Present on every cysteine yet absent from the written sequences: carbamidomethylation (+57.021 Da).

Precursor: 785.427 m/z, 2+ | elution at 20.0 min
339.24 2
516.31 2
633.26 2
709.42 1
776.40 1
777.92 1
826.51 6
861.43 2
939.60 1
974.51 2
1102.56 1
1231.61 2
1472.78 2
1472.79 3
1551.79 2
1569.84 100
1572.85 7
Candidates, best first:
1. PKLEQLTEDLLDR, probability 90%
Chemical formula: C68H116N18O24 | Backbone bonds with an ion: 6 of 12 | Protein match: Chaperone protein DnaK (dnaK, B2UKV6) | Neutral mass: 1568.839 Da | Order taken from the database: K2-L3, T7-D9, L10-R13
Annotated peaks: 339.24 b3; 516.31 y4; 709.42 b6; 861.43 y7; 974.51 y8; 1102.56 y9; 1231.61 y10; 1472.79 y12; 1569.84 prec

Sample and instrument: Derived from Akkermansia muciniphila ATCC BAA-835. Sample details: strain: ATCC BAA-835; treatment: monoculture; medium: BHI base medium; material: cell pellet; time: 24 h. Proteolysis: trypsin. MS instrument: timsTOF Pro.